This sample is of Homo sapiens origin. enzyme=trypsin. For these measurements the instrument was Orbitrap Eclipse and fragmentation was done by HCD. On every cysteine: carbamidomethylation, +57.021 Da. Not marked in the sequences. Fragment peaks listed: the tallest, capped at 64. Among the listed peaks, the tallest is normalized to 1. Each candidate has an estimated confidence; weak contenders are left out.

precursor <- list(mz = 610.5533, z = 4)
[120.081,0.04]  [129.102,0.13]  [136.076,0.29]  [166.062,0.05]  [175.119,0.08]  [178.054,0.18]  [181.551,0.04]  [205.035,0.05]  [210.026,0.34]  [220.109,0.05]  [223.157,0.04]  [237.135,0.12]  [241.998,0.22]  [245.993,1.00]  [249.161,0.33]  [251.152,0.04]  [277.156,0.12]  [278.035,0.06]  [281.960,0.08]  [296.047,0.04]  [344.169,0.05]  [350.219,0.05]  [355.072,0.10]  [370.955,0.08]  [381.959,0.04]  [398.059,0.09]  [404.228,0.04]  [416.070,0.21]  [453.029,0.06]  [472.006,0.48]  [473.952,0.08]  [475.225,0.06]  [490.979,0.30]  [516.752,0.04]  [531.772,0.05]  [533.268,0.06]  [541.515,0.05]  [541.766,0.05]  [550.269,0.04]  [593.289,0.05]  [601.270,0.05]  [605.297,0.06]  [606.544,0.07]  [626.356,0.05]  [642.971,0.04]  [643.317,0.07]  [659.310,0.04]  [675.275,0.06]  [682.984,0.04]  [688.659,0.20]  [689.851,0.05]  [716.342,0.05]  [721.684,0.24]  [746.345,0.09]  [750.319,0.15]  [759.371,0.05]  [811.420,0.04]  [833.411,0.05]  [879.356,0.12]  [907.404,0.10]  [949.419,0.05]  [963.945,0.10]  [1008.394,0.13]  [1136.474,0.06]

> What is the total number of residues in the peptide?
A total of 20 residues.

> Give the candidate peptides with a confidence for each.
1) YIVHLGQHNLQKEEGCEQTR (confidence 99%)

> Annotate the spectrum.
a2 249.16 | imm Y 136.08 | y18^3+ 721.68 | y17^3+ 688.66 | y6 750.32 | y8 1008.39 | y7 879.36 | b2 277.16 | y15^2+ 907.40 | y16^2+ 963.95 | y12^2+ 746.35 | y1 175.12 | y4 533.27 | y5-18 675.28 | y18^4+ 541.52 | b9^2+ 531.77 | b5 626.36 | y19^3+ 759.37 | y18^4+ isotope 541.77 | internal IVH 350.22 | y3 404.23 | y16^3+ 642.97